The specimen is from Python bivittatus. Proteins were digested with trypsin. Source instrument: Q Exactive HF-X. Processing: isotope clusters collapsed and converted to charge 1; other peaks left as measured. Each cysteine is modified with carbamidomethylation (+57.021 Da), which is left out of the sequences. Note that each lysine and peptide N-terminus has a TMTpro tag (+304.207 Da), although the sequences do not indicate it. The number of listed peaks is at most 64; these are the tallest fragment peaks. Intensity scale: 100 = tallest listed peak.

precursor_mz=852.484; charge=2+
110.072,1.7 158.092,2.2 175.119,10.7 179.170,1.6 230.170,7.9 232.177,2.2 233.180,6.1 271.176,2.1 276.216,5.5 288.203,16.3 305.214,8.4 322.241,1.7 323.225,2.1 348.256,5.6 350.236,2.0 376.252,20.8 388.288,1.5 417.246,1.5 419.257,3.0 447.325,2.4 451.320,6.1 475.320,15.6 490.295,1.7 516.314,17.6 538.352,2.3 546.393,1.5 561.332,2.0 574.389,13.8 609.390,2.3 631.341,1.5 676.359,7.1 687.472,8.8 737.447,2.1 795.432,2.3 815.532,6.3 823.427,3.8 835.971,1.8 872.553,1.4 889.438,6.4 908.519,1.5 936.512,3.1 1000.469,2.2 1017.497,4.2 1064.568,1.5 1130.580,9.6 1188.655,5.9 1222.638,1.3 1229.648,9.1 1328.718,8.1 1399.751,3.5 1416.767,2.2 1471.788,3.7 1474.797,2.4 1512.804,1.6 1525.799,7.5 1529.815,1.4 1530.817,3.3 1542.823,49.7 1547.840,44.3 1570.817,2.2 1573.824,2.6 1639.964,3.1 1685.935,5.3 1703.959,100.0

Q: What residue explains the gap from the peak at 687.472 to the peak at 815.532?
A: The spacing of 128.060 matches glutamine (Q), whose residue mass is 128.059.

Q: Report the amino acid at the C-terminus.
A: Arginine, symbol R.

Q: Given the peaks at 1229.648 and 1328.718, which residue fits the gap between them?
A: The observed gap, 99.070, agrees with the residue mass of valine (V), 99.068.

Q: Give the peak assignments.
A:
ion	m/z
y1 +R	175.119
y2 +L	288.203
y3 +E	417.246
y4 +V	516.314
y5 +D	631.341
y8 +GSN	889.438
y9 +Q	1017.497
y10 +L	1130.580
y11 +V	1229.648
y12 +V	1328.718
b1 +A	376.252
b2 +V	475.320
b3 +V	574.389
b4 +L	687.472
b5 +Q	815.532
b6 +G	872.553
b9 +SND	1188.655
b11 +VE	1416.767
y1-NH3	158.092
y2-NH3	271.176
y9-NH3	1000.469
b11-NH3	1399.751
a1	348.256
a2	447.325
a3	546.393
p	1703.959
tag ion	305.214

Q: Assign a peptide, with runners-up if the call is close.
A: AVVLQGSNDVELR
Assignment confidence: secure

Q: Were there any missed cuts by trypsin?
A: No.

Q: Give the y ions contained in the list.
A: y1, y2, y3, y4, y5, y8, y9, y10, y11 and y12.

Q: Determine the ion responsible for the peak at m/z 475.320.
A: m/z 475.320: b2, the first 2 residues (AV), charge 1+.